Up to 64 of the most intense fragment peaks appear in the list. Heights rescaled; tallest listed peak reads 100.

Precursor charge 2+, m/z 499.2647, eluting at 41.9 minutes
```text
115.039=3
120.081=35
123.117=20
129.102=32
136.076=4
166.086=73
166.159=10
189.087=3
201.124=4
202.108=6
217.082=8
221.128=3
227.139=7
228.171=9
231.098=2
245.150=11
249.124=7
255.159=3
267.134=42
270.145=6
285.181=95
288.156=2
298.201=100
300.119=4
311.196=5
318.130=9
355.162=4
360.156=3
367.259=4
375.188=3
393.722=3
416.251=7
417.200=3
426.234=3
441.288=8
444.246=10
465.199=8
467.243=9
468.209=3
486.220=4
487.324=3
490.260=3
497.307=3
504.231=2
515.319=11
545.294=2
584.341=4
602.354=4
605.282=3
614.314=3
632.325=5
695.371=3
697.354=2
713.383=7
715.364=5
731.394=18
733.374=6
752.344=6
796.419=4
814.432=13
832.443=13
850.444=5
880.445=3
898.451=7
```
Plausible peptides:
1) VKSTVSETF [99%]
Mods: none
Elemental formula: C44H72N10O16
Monoisotopic mass: 996.5128 Da
Mass error: +2.1 ppm
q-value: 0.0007
Precursor neutral mass: 996.515 Da
Residues whose order the peaks leave open: S3-T4
Peak labels: 166.086 -> y1, 267.134 -> y2, 898.451 -> y8, 228.171 -> b2, 416.251 -> b4, 515.319 -> b5, 602.354 -> b6, 731.394 -> b7, 832.443 -> b8, 249.124 -> y2-H2O, 465.199 -> y4-H2O, 752.344 -> y7-H2O, 880.445 -> y8-H2O, 497.307 -> b5-H2O, 584.341 -> b6-H2O, 713.383 -> b7-H2O, 814.432 -> b8-H2O, 487.324 -> a5, 490.260 -> precursor-H2O++, 270.145 -> STV-H2O internal, 288.156 -> STV internal, 300.119 -> SET-H2O internal, 318.130 -> SET internal, 375.188 -> STVS internal, 417.200 -> TVSE internal, 120.081 -> imm(F)

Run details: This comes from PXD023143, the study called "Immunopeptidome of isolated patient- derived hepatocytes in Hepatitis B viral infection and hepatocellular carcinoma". The analysed material came from Homo sapiens. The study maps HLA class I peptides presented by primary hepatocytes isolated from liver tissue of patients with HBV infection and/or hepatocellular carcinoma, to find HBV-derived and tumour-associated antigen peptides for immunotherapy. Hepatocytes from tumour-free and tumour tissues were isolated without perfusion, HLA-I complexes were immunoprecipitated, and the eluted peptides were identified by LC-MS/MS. Recorded for this sample: extract: HLA-I bound peptides (immunoprecipitation). Which protease was used? None; the peptides were measured undigested. Fragmentation by HCD; spectra measured on Orbitrap Fusion Lumos.